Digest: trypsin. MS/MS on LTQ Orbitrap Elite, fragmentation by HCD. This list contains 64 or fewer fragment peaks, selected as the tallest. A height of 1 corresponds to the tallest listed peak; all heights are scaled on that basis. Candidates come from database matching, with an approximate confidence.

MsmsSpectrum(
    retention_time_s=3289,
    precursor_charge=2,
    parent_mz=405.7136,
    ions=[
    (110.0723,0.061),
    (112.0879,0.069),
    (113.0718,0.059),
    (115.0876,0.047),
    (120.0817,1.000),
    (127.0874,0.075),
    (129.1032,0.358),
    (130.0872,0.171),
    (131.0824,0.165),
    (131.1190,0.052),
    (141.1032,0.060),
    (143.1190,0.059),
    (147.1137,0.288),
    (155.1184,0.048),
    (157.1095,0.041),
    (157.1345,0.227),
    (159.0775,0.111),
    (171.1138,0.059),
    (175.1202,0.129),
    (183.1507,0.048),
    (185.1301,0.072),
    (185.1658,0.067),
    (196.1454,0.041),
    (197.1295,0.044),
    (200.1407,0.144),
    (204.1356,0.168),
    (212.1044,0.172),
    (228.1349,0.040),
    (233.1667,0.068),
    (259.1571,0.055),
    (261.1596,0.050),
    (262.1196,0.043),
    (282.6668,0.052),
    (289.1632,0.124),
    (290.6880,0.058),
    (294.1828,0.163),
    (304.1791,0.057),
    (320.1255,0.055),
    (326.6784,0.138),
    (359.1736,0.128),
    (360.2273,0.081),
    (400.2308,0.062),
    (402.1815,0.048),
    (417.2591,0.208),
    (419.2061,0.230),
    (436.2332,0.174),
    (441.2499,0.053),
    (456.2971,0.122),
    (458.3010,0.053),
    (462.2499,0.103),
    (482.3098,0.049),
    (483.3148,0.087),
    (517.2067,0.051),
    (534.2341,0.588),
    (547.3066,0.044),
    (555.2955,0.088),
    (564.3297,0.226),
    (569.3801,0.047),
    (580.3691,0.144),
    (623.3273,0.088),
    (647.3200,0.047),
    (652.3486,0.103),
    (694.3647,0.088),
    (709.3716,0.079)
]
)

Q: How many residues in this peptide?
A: A total of 7 residues.

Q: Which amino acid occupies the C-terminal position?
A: K = lysine.

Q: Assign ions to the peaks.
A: 147.1137 -> y1 +K | 294.1828 -> y2 +F | 441.2499 -> y3 +F | 555.2955 -> y4 +N | 652.3486 -> y5 +P | 326.6784 -> y5 2+ | 709.3716 -> y6 +G | 159.0775 -> b2 +TG | 129.1032 -> y1-H2O | 130.0872 -> y1-NH3 | 131.0824 -> a2 | 228.1349 -> a3 | 359.1736 -> internal-PNF | 120.0817 -> F immonium

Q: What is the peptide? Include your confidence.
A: TGPNFFK (secure)

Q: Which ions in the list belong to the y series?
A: y1, y2, y3, y4, y5 and y6.

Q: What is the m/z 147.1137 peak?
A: The peak at m/z 147.1137 is y1: the last residue (K), charge 1+.

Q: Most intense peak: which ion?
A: m/z 120.0817, ion F immonium, the immonium ion of phenylalanine.

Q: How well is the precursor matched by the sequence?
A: That is an error of +6.7 ppm, since the calculated m/z is 405.7109.